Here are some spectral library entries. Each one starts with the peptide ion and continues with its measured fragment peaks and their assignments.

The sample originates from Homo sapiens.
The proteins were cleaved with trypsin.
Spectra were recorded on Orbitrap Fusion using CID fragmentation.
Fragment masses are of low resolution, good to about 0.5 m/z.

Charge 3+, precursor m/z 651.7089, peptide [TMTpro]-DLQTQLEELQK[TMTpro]
259.1, 2; 290.4, 3; 346.8, 3 y(3)^2; 372.2, 8; 388.3, 3; 402.5, 2; 411.3, 4 y(4)^2; 436.8, 5 b(5)-H2O^2; 445.7, 3; 450.3, 6;
451.4, 65 y(1); 452.4, 9 y(1) isotope; 467.0, 2; 475.9, 2 y(5)^2; 485.3, 2; 500.4, 2; 502.4, 20 b(6)^2; 532.3, 2; 552.6, 3; 558.0, 4;
561.3, 5; 562.3, 9 y(2)-NH3; 563.4, 3 y(2)-NH3 isotope; 566.9, 27 b(7)^2; 578.4, 5; 579.4, 52 y(2); 580.4, 9 y(2) isotope; 590.6, 2; 591.4, 96; 592.4, 7;
601.3, 3; 614.3, 2; 622.6, 9 b(8)-H2O^2; 631.5, 100 b(8)^2; 632.9, 5; 638.0, 3; 639.8, 7; 642.7, 4; 645.7, 6; 661.4, 7 b(3);
662.5, 3 b(3) isotope; 666.1, 4; 673.8, 3; 678.7, 4; 679.4, 4; 688.0, 82 b(9)^2; 689.0, 2; 692.4, 10 y(3); 693.6, 3 y(3) isotope; 701.2, 2;
711.5, 7; 743.0, 2; 752.1, 11 b(10)^2; 762.5, 4 b(4); 821.5, 3 y(4); 843.9, 3; 890.5, 11 b(5); 891.5, 5 b(5) isotope; 1003.6, 10 b(6); 1004.6, 4 b(6) isotope;
1132.6, 4 b(7); 1133.7, 4; 1261.7, 4 b(8); 1262.8, 2 b(8) isotope
Certainty: 0.99

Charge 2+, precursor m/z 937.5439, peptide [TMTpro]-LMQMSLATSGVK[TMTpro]
451.4, 40 y(1); 694.5, 29 y(4); 792.3, 59; 795.6, 35 y(5); 808.6, 41 b(4); 848.6, 29 y(6)-H2O; 866.6, 62 y(6); 883.5, 29; 884.6, 46; 885.7, 39;
893.5, 49; 894.8, 42; 895.6, 44 b(5); 897.7, 35; 899.7, 46; 901.6, 38; 902.8, 30; 904.6, 31; 906.3, 42; 910.7, 54;
912.5, 32; 913.5, 31; 915.4, 30; 916.3, 51; 917.1, 51; 918.8, 33; 919.7, 90; 920.7, 42; 921.6, 71; 922.7, 46;
923.8, 38; 924.8, 35; 925.8, 63; 926.9, 44; 928.8, 55 precursor-H2O^2; 977.5, 30; 982.4, 30; 990.6, 32; 1002.7, 36; 1008.3, 47;
1015.2, 35; 1027.6, 37; 1032.0, 32; 1053.2, 42; 1056.5, 30; 1059.6, 50; 1061.8, 34; 1064.1, 35; 1067.6, 35; 1070.8, 40;
1079.6, 60 b(7); 1092.7, 55; 1093.6, 52; 1124.6, 32; 1133.0, 34; 1180.8, 34 b(8); 1181.8, 37; 1182.8, 35; 1187.9, 100; 1197.7, 39 y(9);
1274.0, 31; 1327.0, 37; 1717.0, 29; 1718.0, 31
Certainty: 0.99